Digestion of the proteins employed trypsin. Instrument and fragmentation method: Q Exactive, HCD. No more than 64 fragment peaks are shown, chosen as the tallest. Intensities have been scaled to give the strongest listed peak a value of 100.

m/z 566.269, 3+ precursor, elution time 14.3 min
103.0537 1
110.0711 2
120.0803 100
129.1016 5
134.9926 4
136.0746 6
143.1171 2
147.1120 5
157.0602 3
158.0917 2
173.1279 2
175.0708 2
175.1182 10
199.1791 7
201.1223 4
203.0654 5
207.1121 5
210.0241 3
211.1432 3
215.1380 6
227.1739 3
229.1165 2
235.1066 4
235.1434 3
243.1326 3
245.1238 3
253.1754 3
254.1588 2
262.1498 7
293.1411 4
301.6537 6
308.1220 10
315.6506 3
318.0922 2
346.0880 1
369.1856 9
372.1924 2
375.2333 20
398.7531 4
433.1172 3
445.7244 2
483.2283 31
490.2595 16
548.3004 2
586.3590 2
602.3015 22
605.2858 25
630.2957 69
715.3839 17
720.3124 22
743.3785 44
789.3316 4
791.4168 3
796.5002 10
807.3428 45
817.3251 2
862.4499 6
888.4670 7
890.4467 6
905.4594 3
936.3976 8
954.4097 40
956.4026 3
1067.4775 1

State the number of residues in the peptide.
Residues: 14.

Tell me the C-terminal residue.
It is arginine (R).

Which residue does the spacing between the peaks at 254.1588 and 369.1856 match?
A difference of 115.0268 is observed; it matches aspartate (D), residue mass 115.0269.

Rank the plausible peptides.
RPDNFLFSDDDISR
Confidence: 0.99

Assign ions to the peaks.
imm. F 120.0803; b5 630.2957; y7 807.3428; b6 743.3785; y8 954.4097; b4 483.2283; y5 605.2858; a5 602.3015; y6 720.3124; y3 375.2333; a6 715.3839; y4 490.2595; y1 175.1182; b3 369.1856; y8-H2O 936.3976; y2 262.1498; a7 862.4499; b7 890.4467; internal-FS-CO 207.1121; internal-SD 203.0654; y7-H2O 789.3316; internal-FS 235.1066; internal-IS 201.1223; y2-NH3 245.1238; internal-SDDD 433.1172; b5(2+) 315.6506; y1-NH3 158.0917; internal-SDD 318.0922; b6(2+) 372.1924; b2 254.1588; internal-SD-CO 175.0708; internal-IS-CO 173.1279; b7(2+) 445.7244; internal-DI 229.1165; internal-DDD 346.0880

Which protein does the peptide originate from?
Glucose-6-phosphate 1-dehydrogenase (g6pd-1, Q557D2, Dictyostelium discoideum), residues 352 to 365.

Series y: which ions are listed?
y1, y2, y3, y4, y5, y6, y7 and y8.

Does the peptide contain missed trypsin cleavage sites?
Missed cleavages: none.

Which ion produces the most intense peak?
The peak at m/z 120.0803 is imm. F: the immonium ion of phenylalanine.